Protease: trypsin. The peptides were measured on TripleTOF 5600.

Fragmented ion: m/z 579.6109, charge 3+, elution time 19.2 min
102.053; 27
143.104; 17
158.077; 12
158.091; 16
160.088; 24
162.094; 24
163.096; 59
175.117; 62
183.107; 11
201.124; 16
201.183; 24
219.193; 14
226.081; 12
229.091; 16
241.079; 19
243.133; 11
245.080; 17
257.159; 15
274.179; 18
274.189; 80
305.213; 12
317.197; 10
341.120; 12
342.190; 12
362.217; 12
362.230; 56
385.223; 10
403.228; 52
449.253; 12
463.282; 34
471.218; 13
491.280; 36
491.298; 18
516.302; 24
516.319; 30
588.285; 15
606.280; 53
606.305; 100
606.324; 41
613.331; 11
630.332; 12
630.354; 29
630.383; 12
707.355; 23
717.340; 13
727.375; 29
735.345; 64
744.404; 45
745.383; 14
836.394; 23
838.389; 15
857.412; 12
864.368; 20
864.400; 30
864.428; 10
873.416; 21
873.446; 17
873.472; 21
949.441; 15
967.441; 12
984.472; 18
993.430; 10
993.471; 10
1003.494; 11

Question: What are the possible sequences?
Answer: [iTRAQ8plex]-GEDEEENNLEVR (0.99)

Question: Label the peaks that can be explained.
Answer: 158.091 y1-NH3, 175.117 y1, 243.133 internal LE, 257.159 y2-NH3, 274.189 y2, 305.213 whole tag, 362.230 b1, 385.223 y3-H2O, 403.228 y3, 463.282 a2, 471.218 internal ENNL, 491.280 b2, 516.319 y4, 588.285 b3-H2O, 606.305 b3, 613.331 y5-NH3, 630.354 y5, 707.355 a4, 717.340 b4-H2O, 727.375 y6-NH3, 735.345 b4, 744.404 y6, 836.394 a5, 864.400 b5, 873.446 y7, 984.472 y8-H2O, 993.430 b6